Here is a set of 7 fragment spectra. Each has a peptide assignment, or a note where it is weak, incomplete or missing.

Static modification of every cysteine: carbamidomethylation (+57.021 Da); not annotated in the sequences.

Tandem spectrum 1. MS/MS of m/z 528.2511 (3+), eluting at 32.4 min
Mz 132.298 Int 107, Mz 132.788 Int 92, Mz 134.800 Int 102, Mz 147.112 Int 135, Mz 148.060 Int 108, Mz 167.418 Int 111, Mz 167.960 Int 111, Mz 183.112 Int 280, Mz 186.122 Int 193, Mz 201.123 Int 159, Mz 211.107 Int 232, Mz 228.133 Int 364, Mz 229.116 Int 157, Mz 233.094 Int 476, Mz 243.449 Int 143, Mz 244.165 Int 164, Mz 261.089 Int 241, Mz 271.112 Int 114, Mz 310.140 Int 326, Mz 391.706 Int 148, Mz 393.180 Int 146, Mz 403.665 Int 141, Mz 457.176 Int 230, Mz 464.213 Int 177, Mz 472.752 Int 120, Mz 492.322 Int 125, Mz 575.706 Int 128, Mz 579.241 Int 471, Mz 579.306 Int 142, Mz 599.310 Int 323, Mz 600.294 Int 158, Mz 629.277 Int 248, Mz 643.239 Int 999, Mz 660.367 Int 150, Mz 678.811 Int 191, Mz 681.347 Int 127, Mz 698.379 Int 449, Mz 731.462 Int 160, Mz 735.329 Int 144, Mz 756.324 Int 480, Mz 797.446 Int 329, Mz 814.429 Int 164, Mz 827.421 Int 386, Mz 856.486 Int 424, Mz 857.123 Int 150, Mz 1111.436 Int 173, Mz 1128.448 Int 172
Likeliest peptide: unknown

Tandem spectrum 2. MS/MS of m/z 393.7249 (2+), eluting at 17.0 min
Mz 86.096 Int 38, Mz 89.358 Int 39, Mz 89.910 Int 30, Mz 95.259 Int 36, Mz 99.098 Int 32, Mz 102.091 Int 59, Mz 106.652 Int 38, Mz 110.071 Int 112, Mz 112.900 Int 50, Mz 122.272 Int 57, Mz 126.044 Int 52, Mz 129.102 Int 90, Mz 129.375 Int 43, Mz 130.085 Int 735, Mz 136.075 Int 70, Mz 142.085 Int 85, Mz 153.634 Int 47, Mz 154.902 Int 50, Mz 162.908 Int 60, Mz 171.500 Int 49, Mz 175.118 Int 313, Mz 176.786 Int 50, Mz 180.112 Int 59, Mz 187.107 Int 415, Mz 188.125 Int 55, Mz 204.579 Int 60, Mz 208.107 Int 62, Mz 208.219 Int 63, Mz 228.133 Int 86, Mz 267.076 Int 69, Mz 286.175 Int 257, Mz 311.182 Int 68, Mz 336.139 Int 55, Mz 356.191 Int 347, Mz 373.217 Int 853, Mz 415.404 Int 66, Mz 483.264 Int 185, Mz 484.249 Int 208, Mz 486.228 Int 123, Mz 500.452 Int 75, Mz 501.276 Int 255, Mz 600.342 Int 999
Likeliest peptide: not identified

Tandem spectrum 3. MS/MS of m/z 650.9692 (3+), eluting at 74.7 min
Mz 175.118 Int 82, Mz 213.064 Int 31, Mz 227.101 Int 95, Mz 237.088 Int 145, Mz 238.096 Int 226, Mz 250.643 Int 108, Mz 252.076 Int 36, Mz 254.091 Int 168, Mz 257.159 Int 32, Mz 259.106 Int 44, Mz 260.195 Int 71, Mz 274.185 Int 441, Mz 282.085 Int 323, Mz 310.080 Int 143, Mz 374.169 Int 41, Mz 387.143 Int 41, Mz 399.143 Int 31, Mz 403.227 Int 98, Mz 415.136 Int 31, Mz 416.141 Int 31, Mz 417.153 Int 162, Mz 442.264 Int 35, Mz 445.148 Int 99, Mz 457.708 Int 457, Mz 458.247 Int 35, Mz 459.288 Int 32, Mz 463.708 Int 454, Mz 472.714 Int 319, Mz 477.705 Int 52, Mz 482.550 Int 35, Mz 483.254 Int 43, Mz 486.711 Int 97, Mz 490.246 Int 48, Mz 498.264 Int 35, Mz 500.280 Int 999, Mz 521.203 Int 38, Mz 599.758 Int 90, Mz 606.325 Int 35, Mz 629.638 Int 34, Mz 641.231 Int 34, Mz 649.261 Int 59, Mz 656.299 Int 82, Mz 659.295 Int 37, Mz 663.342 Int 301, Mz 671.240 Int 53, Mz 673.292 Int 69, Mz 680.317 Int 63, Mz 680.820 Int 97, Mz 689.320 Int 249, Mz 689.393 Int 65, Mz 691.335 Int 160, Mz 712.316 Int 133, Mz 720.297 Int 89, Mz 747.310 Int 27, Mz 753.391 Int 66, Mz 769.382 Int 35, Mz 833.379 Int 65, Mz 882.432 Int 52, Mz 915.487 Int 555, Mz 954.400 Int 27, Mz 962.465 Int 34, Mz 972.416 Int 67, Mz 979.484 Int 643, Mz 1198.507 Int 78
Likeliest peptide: no peptide assigned

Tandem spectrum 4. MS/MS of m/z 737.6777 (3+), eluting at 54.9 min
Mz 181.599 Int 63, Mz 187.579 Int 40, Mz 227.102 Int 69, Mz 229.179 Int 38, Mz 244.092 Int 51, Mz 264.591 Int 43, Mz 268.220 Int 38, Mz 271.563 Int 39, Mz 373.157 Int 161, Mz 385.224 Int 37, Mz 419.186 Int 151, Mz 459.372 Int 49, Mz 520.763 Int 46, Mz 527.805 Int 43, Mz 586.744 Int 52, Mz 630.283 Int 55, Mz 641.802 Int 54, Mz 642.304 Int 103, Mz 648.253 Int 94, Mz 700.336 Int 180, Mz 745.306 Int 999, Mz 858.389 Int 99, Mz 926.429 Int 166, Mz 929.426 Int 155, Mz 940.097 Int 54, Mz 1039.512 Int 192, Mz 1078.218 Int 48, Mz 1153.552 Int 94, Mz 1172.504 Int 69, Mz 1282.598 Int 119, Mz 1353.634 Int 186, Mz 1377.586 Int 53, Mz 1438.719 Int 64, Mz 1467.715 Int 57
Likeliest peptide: not identified

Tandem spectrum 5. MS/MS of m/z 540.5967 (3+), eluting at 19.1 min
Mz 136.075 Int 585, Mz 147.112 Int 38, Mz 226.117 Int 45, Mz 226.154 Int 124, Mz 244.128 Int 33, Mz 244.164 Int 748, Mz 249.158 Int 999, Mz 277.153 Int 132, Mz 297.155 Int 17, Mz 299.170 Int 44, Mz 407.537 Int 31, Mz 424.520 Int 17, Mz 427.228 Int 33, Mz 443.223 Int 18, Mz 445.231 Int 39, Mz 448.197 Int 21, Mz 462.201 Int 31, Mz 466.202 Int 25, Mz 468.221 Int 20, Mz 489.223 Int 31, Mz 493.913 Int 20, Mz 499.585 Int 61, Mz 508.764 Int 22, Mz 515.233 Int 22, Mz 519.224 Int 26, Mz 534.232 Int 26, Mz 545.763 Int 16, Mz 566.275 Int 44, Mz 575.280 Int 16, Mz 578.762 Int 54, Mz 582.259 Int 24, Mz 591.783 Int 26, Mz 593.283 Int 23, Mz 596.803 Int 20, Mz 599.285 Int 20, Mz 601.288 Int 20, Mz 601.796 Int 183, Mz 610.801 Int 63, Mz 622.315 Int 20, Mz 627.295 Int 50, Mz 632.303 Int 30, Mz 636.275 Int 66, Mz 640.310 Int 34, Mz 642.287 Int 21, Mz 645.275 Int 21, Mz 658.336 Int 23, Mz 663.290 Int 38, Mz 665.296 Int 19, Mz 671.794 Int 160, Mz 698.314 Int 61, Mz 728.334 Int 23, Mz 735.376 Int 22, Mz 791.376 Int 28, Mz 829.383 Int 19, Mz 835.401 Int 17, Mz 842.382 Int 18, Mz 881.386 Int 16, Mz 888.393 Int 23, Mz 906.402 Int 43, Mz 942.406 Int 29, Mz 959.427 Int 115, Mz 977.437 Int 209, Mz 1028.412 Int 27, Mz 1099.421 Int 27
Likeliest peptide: no reliable match

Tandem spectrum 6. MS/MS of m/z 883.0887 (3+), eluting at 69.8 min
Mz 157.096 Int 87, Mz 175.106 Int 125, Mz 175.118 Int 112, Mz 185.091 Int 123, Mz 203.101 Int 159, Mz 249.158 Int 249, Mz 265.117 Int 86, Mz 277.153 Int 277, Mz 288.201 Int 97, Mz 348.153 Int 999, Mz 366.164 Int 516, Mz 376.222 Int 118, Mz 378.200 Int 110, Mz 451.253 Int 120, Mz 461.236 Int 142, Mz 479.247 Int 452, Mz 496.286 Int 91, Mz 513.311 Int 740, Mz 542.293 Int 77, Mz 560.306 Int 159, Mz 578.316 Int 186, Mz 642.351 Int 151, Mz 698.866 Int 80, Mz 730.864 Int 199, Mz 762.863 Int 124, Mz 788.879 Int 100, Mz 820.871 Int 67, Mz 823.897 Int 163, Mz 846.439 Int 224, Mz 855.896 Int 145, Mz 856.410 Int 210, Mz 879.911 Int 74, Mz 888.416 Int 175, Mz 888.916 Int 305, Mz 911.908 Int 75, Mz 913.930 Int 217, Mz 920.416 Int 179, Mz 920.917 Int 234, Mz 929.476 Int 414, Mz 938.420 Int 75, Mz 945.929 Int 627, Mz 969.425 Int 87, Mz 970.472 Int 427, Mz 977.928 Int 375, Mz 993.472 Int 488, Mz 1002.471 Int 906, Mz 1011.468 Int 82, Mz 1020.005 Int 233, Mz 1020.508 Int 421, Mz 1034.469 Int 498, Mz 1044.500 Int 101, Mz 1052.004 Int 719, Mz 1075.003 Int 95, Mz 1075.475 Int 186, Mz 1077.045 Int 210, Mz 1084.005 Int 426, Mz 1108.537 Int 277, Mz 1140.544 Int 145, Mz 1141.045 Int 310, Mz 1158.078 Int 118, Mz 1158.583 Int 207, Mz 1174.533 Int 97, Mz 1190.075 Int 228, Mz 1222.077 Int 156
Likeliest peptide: unidentified

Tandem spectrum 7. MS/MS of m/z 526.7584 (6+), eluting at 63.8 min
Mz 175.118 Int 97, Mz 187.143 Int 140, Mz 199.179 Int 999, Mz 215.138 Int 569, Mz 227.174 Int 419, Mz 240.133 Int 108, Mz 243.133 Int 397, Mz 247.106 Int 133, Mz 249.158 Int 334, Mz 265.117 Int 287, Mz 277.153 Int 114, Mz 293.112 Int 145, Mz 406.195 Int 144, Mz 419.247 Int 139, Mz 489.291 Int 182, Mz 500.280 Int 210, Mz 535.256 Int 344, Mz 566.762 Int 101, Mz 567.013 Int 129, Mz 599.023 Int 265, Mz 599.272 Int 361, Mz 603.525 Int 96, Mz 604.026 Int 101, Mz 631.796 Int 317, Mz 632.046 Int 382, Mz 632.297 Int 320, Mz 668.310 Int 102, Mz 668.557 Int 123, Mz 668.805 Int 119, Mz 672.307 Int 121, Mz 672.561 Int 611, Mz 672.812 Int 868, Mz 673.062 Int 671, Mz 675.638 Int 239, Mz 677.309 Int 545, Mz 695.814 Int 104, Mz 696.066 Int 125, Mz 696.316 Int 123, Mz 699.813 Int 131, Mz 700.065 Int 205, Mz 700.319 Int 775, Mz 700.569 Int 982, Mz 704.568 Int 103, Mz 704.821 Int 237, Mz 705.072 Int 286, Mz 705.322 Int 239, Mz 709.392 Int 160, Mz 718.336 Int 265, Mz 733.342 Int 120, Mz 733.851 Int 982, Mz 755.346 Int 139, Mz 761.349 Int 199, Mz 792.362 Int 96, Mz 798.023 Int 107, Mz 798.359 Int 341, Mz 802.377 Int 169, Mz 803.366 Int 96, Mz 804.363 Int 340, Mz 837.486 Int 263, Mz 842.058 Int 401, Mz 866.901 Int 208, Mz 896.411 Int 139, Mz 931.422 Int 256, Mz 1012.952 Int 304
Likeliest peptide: no peptide assigned

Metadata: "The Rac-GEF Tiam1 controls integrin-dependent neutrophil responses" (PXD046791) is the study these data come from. Species of origin: Mus musculus. Conditions of this sample: material: neutrophils; treatment: fMLP; bait GST-Rac1-G15A; extract: GST-Rac1-G15A pull-down, high-pH reversed-phase fractions. Protease used: trypsin. Mass spectrometer: Orbitrap Fusion Lumos. Fragmentation method: HCD.